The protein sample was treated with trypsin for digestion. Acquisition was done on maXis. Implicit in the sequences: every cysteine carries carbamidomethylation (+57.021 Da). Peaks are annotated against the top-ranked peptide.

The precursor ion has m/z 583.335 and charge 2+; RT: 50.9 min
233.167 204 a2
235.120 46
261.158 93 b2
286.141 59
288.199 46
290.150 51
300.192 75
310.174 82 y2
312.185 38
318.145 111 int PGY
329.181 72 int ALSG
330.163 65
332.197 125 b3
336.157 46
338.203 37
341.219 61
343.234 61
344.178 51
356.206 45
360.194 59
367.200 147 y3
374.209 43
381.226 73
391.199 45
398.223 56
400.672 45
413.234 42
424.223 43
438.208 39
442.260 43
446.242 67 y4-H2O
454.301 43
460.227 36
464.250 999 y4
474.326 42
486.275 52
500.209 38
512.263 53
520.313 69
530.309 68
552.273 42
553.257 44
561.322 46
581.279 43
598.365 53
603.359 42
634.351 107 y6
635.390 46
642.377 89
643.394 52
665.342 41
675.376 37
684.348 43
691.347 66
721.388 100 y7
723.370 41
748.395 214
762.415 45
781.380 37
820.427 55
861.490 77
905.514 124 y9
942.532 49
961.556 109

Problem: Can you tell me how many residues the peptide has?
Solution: 11 residues in total.

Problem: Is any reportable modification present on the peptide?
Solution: Nope.

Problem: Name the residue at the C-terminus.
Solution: Lysine (K)

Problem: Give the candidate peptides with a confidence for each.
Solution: FLALSGIPGYK (confidence 99%)

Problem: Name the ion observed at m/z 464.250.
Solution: Peak at m/z 464.250, assigned y4: the last 4 residues (PGYK), charge 1+.

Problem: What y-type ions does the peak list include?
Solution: y2, y3, y4, y6, y7 and y9.

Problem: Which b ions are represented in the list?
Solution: b2 and b3.

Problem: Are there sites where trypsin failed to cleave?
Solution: None present.